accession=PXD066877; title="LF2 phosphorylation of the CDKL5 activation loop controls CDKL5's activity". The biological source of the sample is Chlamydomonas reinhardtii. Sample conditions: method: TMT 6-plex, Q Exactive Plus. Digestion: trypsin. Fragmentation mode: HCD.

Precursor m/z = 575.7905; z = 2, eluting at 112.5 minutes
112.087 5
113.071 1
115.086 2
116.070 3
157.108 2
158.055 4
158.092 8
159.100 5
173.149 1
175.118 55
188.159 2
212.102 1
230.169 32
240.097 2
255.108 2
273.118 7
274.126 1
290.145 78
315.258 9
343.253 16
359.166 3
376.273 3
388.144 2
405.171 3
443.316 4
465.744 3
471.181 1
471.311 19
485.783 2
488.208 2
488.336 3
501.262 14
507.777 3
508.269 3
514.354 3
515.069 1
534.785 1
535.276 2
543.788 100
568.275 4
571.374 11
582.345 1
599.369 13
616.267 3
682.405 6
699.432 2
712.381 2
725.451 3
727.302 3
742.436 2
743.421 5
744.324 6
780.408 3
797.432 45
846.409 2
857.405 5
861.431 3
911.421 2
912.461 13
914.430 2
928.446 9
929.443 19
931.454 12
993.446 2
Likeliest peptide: (tmt)-LQQM(ox)DDR
Chance of being right: 99%
Modifications: a TMT 6/10/11-plex tag on the N-terminus and oxidation on M4
Elemental formula: C43[13C]4H80N13[15N]O17S
Calculated monoisotopic mass: 1149.5651 Da
Error: +1.2 ppm
Intensity explained: 75%
Backbone bonds with an ion: 6 of 6
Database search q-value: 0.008
Taxon: Chlamydomonas reinhardtii
Measured neutral mass: 1149.566 Da
Stretches of unproven order: none
Assigned peaks:
R-NH3 immonium 112.087
y1-H2O+ 157.108
y1-NH3+ 158.092
y1+ 175.118
cleaved tag 230.169
y2-NH3+ 273.118
y2+ 290.145
a1+ 315.258
b1+ 343.253
y3-NH3+ 388.144
y3+ 405.171
a2+ 443.316
b2+ 471.311
y4-CH4SO+ 488.208
prec-CH4SO++ 543.788
a3+ 571.374
b3-NH3+ 582.345
b3+ 599.369
y5-CH4SO+ 616.267
b4-CH4SO+ 682.405
y6-CH4SO+ 744.324
b5-CH4SO+ 797.432
b5+ 861.431
b6-CH4SO+ 912.461